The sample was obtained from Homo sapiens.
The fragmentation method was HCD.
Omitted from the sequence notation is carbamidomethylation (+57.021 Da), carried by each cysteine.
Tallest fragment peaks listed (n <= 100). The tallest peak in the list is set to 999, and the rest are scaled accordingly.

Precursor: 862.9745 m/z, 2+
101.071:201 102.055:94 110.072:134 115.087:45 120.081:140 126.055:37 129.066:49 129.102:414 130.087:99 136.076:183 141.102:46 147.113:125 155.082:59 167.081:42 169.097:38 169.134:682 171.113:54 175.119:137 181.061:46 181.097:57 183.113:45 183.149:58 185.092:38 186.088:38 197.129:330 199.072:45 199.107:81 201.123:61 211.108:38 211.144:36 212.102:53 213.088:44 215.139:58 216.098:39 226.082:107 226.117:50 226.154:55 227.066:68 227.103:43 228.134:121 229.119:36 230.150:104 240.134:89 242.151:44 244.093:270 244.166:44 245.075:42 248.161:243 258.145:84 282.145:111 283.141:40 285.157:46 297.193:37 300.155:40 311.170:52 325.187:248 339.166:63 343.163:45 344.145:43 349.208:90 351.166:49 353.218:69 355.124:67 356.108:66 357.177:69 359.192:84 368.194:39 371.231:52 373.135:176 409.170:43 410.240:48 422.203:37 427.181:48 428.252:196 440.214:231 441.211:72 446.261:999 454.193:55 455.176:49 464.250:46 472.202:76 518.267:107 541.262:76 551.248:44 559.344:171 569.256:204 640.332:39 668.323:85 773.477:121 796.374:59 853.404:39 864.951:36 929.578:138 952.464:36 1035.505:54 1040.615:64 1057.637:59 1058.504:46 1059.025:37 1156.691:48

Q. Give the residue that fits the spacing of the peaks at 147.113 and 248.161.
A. Gap: 101.048 | Match: threonine (T) | Residue mass: 101.048

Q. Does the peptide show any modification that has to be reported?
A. The answer is no.

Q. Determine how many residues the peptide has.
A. The peptide is 16 residues long.

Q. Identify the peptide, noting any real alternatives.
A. PVQDEVQGVTLLPTTK [very strong, 99%]

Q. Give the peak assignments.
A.
m/z 101.071: immonium Q
m/z 102.055: immonium E
m/z 129.102: y1-H2O
m/z 130.087: y1-NH3
m/z 147.113: y1
m/z 169.134: a2
m/z 171.113: internal-PT-CO
m/z 181.097: internal-PT-H2O
m/z 183.113: internal-VT-H2O
m/z 183.149: internal-LP-CO
m/z 186.088: internal-QG
m/z 197.129: b2
m/z 199.107: internal-PT
m/z 201.123: internal-VT
m/z 211.108: internal-EV-H2O
m/z 211.144: internal-LP
m/z 215.139: internal-TL
m/z 216.098: internal-QD-CO
m/z 227.066: internal-DE-H2O
m/z 228.134: internal-VQ
m/z 229.119: internal-EV
m/z 230.150: y2-H2O
m/z 240.134: internal-GVT-H2O
m/z 244.093: internal-QD
m/z 245.075: internal-DE
m/z 248.161: y2
m/z 258.145: internal-GVT
m/z 282.145: internal-PTT-H2O
m/z 285.157: internal-VQG
m/z 297.193: a3
m/z 300.155: internal-PTT
m/z 325.187: b3
m/z 339.166: internal-EVQ-H2O
m/z 343.163: internal-VQD
m/z 344.145: internal-DEV
m/z 349.208: y3
m/z 355.124: internal-QDE-H2O
m/z 357.177: internal-EVQ
m/z 371.231: internal-GVTL
m/z 373.135: internal-QDE
m/z 422.203: b4-H2O
m/z 428.252: y4-H2O
m/z 440.214: b4
m/z 446.261: y4
m/z 472.202: internal-VQDE
m/z 541.262: a5
m/z 551.248: b5-H2O
m/z 559.344: y5
m/z 569.256: b5
m/z 640.332: a6
m/z 668.323: b6
m/z 773.477: y7
m/z 853.404: b8
m/z 952.464: b9
m/z 1035.505: b10-H2O
m/z 1156.691: y11

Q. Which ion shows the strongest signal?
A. The identity of the m/z 446.261 peak is y4: the last 4 residues (PTTK), charge 1+.